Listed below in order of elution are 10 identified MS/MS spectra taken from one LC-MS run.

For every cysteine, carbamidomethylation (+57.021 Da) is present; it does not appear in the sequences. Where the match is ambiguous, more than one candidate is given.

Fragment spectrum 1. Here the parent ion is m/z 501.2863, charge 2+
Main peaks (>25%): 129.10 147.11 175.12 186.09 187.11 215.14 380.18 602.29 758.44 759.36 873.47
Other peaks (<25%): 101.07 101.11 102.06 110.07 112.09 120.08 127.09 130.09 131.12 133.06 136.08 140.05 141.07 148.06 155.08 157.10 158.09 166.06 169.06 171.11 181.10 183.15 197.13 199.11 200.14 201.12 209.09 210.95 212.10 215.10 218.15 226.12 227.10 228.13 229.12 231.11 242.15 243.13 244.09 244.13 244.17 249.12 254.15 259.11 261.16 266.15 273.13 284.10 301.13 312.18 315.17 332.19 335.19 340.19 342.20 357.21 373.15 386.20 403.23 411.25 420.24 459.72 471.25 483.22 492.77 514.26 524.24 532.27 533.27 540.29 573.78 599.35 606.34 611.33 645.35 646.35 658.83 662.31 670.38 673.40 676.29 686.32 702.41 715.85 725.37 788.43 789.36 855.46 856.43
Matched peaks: {"y1+ +K": 147.11, "y2+ +A": 218.15, "y3+ +N": 332.19, "y4+ +A": 403.23, "y5+ +E": 532.27, "y6+ +L": 645.35, "y7+ +L": 758.44, "y8+ +D": 873.47, "b2+ +KD": 244.13, "b3+ +L": 357.21, "b5+ +LE": 599.35, "b6+ +A": 670.38, "b8+ +NA": 855.46, "y1-H2O+": 129.10, "y1-NH3+": 130.09, "y2-H2O+": 200.14, "y2-NH3+": 201.12, "y3-NH3+": 315.17, "y4-NH3+": 386.20, "y5-H2O+": 514.26, "b2-H2O+": 226.12, "b2-NH3+": 227.10, "b3-NH3+": 340.19, "a1+": 101.11, "prec-NH3++": 492.77, "DLL internal": 342.20, "DLLE internal": 471.25, "imm. E": 102.06}
Ranking:
  KDLLEANAK	0.99
Intensity explained: 35%; Bond coverage: 8 of 8; From protein: Malate dehydrogenase (LOC116288374, A0A6P8HEL0); Order not shown by the fragments: none

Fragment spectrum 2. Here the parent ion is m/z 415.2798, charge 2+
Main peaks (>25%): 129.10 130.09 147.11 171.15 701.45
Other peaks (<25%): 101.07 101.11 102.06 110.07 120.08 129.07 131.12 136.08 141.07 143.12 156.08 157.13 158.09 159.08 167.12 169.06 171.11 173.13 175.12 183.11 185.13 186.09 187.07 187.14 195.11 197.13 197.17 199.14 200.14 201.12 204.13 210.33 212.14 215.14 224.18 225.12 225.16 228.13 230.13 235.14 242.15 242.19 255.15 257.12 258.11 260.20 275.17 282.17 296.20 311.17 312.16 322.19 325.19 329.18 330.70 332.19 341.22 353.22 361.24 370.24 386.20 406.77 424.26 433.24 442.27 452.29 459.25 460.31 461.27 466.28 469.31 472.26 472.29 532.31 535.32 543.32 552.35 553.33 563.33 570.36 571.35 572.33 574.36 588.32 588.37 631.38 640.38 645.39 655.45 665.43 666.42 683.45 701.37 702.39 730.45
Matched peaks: {"y1+ +K": 147.11, "y2+ +L": 260.20, "y3+ +T": 361.24, "y4+ +V": 460.31, "y5+ +Q": 588.37, "y6+ +L": 701.45, "b2+ +KL": 242.19, "b3+ +Q": 370.24, "b4+ +V": 469.31, "b5+ +T": 570.36, "b6+ +L": 683.45, "y1-H2O+": 129.10, "y1-NH3+": 130.09, "b2-H2O+": 224.18, "b2-NH3+": 225.16, "b3-NH3+": 353.22, "b4-NH3+": 452.29, "b5-H2O+": 552.35, "b5-NH3+": 553.33, "b6-H2O+": 665.43, "b6-NH3+": 666.42, "a1+": 101.11, "a6+": 655.45, "prec-NH3++": 406.77, "QVT-H2O internal": 311.17, "QVT internal": 329.18, "LQV internal": 341.22, "LQVT internal": 442.27, "imm. Q": 101.07}
Ranking:
  KLQVTLK	0.99
Intensity explained: 49%; Bond coverage: 6 of 6; Order not shown by the fragments: none

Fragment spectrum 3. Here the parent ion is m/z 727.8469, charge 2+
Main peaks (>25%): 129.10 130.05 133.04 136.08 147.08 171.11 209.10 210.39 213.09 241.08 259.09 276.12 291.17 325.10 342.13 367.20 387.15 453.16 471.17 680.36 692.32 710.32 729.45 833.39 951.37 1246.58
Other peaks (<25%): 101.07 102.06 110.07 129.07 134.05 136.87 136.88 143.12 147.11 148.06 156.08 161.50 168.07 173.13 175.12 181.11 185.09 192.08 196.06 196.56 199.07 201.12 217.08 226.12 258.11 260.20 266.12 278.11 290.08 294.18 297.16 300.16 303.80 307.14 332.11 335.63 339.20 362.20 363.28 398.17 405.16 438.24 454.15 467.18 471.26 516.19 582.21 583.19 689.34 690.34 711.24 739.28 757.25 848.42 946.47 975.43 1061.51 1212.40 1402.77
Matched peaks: {"y1+ +R": 175.12, "y6+": 689.34, "y8+ +GS": 833.39, "y9+ +L": 946.47, "y10+ +D": 1061.51, "y12+ +GQ": 1246.58, "y13++ +H": 692.32, "b2+ +AH": 209.10, "b3+ +G": 266.12, "a2+": 181.11, "imm. Q": 101.07, "imm. H": 110.07, "imm. C(cam)": 133.04, "imm. C(cam) iso1": 134.05}
Ranking:
  AHGQDLGSPGSCLR	0.99
Intensity explained: 21%; Bond coverage: 8 of 13; From protein: Collagen alpha-2(IV) chain-like (LOC116303472, A0A6P8IPT2); Order not shown by the fragments: G7-S8, P9-L13

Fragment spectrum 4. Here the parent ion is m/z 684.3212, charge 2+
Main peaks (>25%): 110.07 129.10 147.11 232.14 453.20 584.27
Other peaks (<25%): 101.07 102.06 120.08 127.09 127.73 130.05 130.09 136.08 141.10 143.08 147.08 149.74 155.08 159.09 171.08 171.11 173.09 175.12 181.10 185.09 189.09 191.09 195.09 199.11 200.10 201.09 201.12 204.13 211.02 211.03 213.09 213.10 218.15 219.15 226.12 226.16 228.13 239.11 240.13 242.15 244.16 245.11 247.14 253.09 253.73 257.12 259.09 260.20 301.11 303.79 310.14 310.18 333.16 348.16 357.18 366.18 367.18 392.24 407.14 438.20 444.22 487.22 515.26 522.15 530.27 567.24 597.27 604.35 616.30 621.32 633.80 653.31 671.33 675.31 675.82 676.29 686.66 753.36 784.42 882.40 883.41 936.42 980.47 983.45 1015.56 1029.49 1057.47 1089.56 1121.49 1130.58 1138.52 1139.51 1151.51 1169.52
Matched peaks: {"y1+ +R": 175.12, "y2+ +G": 232.14, "y4+ +PD": 444.22, "y5+ +A": 515.26, "y6+ +T": 616.30, "y7+ +H": 753.36, "y8+ +E": 882.40, "y9+ +T": 983.45, "y10+ +W": 1169.52, "y11++ +P": 633.80, "b2+ +TP": 199.11, "b11++": 597.27, "y10-H2O+": 1151.51, "b2-H2O+": 181.10, "b3-H2O+": 367.18, "a2+": 171.11, "prec-H2O++": 675.31, "imm. E": 102.06, "imm. H": 110.07, "imm. W": 159.09}
Ranking:
  TPWTEHTAPDGR	0.99
Intensity explained: 21%; Bond coverage: 10 of 11; From protein: Pre-mRNA-processing factor 40 homolog B-like (LOC116307888, A0A6P8JBK3); Order not shown by the fragments: P9-D10

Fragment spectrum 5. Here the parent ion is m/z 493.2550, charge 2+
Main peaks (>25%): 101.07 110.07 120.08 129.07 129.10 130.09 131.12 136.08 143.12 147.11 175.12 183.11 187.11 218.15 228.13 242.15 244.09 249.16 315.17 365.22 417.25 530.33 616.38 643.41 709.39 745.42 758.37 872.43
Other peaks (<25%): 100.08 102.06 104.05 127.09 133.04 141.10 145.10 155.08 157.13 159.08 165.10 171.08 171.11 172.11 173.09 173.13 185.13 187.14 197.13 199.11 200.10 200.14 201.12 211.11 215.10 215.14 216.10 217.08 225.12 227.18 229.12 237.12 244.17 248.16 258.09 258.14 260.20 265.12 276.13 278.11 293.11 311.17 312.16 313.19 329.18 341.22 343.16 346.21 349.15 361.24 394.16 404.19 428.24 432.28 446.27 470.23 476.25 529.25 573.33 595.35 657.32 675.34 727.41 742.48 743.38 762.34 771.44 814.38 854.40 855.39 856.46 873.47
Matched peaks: {"y1+ +K": 147.11, "y2+ +A": 218.15, "y3+ +F": 365.22, "y5+ +YE": 657.32, "y6+ +T": 758.37, "b2+ +LN": 228.13, "b3+ +T": 329.18, "y1-H2O+": 129.10, "y1-NH3+": 130.09, "y2-NH3+": 201.12, "y4-H2O+": 476.25, "y7-H2O+": 854.40, "y7-NH3+": 855.39, "b2-NH3+": 211.11, "b3-H2O+": 311.17, "b3-NH3+": 312.16, "a2+": 200.14, "TYE internal": 394.16, "imm. E": 102.06, "imm. F": 120.08, "imm. Y": 136.08}
Ranking:
  LNTYEFAK	0.99
Intensity explained: 32%; Bond coverage: 5 of 7; From protein: phenylalanine--tRNA ligase (LOC116287962, A0A6P8HDA5); Order not shown by the fragments: L1-N2, Y4-E5
Probably mixed in: GADVILAQAK (2+), giving b2+ 129.07, b3+ 244.09, b4+ 343.16, y3+ 346.21, y4+ 417.25, y5+ 530.33, y6+ 643.41, y7+ 742.48

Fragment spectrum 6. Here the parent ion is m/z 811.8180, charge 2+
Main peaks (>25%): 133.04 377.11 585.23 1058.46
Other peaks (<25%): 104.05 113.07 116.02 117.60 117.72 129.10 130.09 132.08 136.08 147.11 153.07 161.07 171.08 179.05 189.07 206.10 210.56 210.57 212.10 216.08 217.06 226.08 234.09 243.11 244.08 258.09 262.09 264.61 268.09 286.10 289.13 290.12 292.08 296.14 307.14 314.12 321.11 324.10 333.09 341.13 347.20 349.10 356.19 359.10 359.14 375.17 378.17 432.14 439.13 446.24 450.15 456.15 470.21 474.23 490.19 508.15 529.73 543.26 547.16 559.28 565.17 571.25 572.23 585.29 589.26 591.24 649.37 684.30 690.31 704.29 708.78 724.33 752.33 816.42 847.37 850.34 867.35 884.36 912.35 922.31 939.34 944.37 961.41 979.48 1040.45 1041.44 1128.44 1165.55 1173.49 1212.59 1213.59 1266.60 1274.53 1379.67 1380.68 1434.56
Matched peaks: {"y1+ +K": 147.11, "y2+ +C": 307.14, "y3+ +Y": 470.21, "y4+ +D": 585.23, "y5+ +V": 684.30, "y6+ +Y": 847.37, "y7+ +N": 961.41, "y8+ +P": 1058.46, "y8++": 529.73, "y9+ +D": 1173.49, "y10+ +T": 1274.53, "y11+ +C": 1434.56, "b2+ +GM": 189.07, "b3+ +C": 349.10, "b4+ +T": 450.15, "b5+ +D": 565.17, "b8+ +PNY": 939.34, "y1-H2O+": 129.10, "y1-NH3+": 130.09, "y2-H2O+": 289.13, "y2-NH3+": 290.12, "y8-H2O+": 1040.45, "y8-NH3+": 1041.44, "y11-H2O++": 708.78, "b4-H2O+": 432.14, "b5-H2O+": 547.16, "b8-NH3+": 922.31, "a2+": 161.07, "a3+": 321.11, "PN internal": 212.10, "CT-CO internal": 234.09, "CT-H2O internal": 244.08, "CT internal": 262.09, "MC internal": 292.08, "YC internal": 324.10, "CTD-H2O internal": 359.10, "PNY internal": 375.17, "CTD internal": 377.11, "YVD internal": 378.17, "DYC internal": 439.13, "PNYV internal": 474.23, "DPNY internal": 490.19, "MCTD internal": 508.15, "PNYVD internal": 589.26, "PNYVDY internal": 752.33, "imm. M": 104.05, "imm. C(cam)": 133.04, "imm. Y": 136.08}
Ranking:
  GMCTDPNYVDYCK	0.99
Intensity explained: 76%; Bond coverage: 11 of 12; From protein: Metalloendopeptidase (LOC116290089, A0A6P8HBG8); Order not shown by the fragments: G1-M2

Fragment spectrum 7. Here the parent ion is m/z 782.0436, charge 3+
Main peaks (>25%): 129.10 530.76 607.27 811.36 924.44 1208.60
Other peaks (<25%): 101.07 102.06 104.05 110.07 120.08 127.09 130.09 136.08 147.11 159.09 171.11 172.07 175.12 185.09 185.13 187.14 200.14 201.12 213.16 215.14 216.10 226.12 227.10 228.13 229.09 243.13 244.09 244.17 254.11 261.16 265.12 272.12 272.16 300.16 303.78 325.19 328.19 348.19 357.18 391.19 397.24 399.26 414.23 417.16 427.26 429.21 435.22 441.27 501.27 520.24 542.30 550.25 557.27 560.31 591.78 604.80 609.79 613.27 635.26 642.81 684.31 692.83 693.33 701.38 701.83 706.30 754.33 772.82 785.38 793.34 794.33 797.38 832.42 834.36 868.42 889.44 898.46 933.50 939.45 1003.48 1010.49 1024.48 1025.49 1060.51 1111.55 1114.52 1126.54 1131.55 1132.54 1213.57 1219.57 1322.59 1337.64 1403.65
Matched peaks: {"y1+ +K": 147.11, "y2+ +N": 261.16, "y3+ +S": 348.19, "y4+ +S": 435.22, "y5+ +D": 550.25, "y6+ +G": 607.27, "y7+ +F": 754.33, "y8+ +G": 811.36, "y9+ +I": 924.44, "y10+ +T": 1025.49, "y11+ +T": 1126.54, "y12+ +S": 1213.57, "y13++ +A": 642.81, "b2+ +KA": 200.14, "b4+ +DV": 414.23, "b5+ +S": 501.27, "b7+ +SL": 701.38, "b8+ +M": 832.42, "b9+ +G": 889.44, "b10+ +N": 1003.48, "b11+ +G": 1060.51, "b11++": 530.76, "b12+ +A": 1131.55, "b13++ +S": 609.79, "y1-H2O+": 129.10, "y1-NH3+": 130.09, "y8-H2O+": 793.34, "y8-NH3+": 794.33, "b12-NH3+": 1114.52, "b12-H2O++": 557.27, "b15-NH3+": 1403.65, "b15-H2O++": 701.83, "IG internal": 171.11, "GN internal": 172.07, "TI-CO internal": 187.14, "SL internal": 201.12, "TI internal": 215.14, "GAS internal": 216.10, "GNG internal": 229.09, "TIG internal": 272.16, "imm. M": 104.05, "imm. F": 120.08, "b12+ iso1": 1132.54}
Ranking:
  KADVSSLMGNGASTTIGFGDSSNK	0.99
Intensity explained: 58%; Bond coverage: 20 of 23; From protein: Histone-binding protein N1/N2-like isoform X1 (LOC116293519, A0A6P8HW04); Order not shown by the fragments: K1-A2, D3-V4, S6-L7

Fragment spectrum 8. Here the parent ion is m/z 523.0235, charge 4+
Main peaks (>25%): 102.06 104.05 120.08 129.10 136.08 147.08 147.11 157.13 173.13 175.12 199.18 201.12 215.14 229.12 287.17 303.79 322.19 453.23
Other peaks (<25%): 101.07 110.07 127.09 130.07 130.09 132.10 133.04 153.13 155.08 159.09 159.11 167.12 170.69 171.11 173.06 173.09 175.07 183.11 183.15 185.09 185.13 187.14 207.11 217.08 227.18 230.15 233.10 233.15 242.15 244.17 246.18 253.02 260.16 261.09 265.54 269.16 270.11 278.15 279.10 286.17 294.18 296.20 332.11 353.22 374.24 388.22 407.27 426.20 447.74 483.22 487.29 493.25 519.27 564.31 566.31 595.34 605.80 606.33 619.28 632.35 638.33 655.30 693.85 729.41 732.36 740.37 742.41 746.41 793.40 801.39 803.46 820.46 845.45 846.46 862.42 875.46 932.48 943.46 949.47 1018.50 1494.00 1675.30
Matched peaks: {"y1+ +R": 175.12, "y2+ +F": 322.19, "y3+ +M": 453.23, "y4+ +I": 566.31, "y11++": 693.85, "b2+ +KT": 230.15, "b4+ +TG": 388.22, "b5+ +V": 487.29, "b10+": 1018.50, "b12++ +KE": 638.33, "b17-NH3++": 949.47, "SED internal": 332.11, "FTIM internal": 493.25, "imm. E": 102.06, "imm. M": 104.05, "imm. F": 120.08}
Ranking:
  KTTGVSEDSLKEFTIMFR	0.99
Intensity explained: 25%; Bond coverage: 10 of 17; From protein: Spectrin alpha chain, non-erythrocytic 1-like (LOC116308157, A0A6P8J9G7); Order not shown by the fragments: K1-T2, T3-G4, S6-E7, D8-L10, K11-E12, F13-T14

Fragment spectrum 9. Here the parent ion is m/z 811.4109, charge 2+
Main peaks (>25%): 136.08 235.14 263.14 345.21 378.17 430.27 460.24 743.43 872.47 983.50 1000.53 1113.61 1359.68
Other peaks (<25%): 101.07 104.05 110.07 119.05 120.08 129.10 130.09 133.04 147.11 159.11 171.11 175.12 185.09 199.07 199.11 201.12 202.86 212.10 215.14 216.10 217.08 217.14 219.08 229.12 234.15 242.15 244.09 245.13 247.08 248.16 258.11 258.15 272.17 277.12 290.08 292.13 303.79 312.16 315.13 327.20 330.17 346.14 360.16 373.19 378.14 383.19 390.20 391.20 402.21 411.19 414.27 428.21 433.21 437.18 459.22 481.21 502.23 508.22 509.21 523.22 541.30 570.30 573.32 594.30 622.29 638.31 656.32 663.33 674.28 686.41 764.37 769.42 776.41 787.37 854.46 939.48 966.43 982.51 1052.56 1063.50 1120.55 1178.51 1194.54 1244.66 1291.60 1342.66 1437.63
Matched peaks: {"y1+ +K": 147.11, "y2+ +T": 248.16, "y3+ +P": 345.21, "y4+ +D": 460.24, "y5+ +I": 573.32, "y6+ +I": 686.41, "y7+ +G": 743.43, "y8+ +E": 872.47, "y9+ +Q": 1000.53, "y10+ +I": 1113.61, "y11+ +M": 1244.66, "y12+ +D": 1359.68, "b2+ +YV": 263.14, "b3+ +D": 378.17, "b4+ +M": 509.21, "b5+ +I": 622.29, "y1-H2O+": 129.10, "y1-NH3+": 130.09, "y3-H2O+": 327.20, "y8-H2O+": 854.46, "y9-H2O+": 982.51, "y9-NH3+": 983.50, "y12-NH3+": 1342.66, "b2-H2O+": 245.13, "b3-H2O+": 360.16, "a2+": 235.14, "a4+": 481.21, "a5+": 594.30, "GI internal": 171.11, "PT internal": 199.11, "ID-CO internal": 201.12, "DM-CO internal": 219.08, "ID internal": 229.12, "IQ internal": 242.15, "DM internal": 247.08, "QE internal": 258.11, "QEG internal": 315.13, "VDM internal": 346.14, "MIQ internal": 373.19, "IQEG internal": 428.21, "MIQE internal": 502.23, "imm. Q": 101.07, "imm. M": 104.05, "imm. Y": 136.08}
Ranking:
  YVDMIQEGIIDPTK	0.99
Intensity explained: 69%; Bond coverage: 12 of 13; From protein: 60 kDa heat shock protein, mitochondrial-like (LOC116296731, A0A6P8HZE9); Order not shown by the fragments: Y1-V2

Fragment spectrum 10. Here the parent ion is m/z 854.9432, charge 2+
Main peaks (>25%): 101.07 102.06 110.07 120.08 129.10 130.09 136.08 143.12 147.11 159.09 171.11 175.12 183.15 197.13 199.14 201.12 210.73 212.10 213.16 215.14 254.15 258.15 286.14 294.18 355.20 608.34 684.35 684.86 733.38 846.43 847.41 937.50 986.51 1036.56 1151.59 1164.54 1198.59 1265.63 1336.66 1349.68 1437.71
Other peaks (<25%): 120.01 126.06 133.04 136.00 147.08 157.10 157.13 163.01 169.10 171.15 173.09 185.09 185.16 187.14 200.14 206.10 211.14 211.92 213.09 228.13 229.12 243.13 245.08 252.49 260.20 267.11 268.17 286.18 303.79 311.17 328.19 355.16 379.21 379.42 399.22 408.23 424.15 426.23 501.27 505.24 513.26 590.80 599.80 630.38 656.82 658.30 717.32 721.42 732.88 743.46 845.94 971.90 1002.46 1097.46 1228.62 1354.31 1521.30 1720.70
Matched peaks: {"y1+ +K": 147.11, "y2+ +F": 294.18, "y5+ +NSL": 608.34, "y6+ +I": 721.42, "y8+ +SE": 937.50, "y9+ +V": 1036.56, "y10+ +D": 1151.59, "y11+ +N": 1265.63, "y12+ +A": 1336.66, "y13+ +T": 1437.71, "y1-H2O+": 129.10, "y1-NH3+": 130.09, "b3-H2O+": 254.15, "b4-H2O+": 355.20, "b5-H2O+": 426.23, "prec-H2O++": 845.94, "prec-NH3++": 846.43, "LTA-H2O internal": 268.17, "LTA internal": 286.18, "imm. E": 102.06, "imm. F": 120.08}
Ranking:
  GTLTANDVSEINSLFK	0.99
Intensity explained: 32%; Bond coverage: 10 of 15; From protein: Metalloendopeptidase (LOC116307179, A0A6P8J5J0); Order not shown by the fragments: G1-L3, S9-E10, N12-L14

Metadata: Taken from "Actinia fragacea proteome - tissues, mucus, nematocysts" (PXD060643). The sample was taken from Actinia fragacea. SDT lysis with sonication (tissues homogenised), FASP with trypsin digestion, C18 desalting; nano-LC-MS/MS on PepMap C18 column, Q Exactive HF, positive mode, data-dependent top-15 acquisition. Recorded for this sample: extract: SDT buffer protein extract, trypsin digest. Digestion: trypsin. MS instrument: Q Exactive HF | fragmentation: HCD.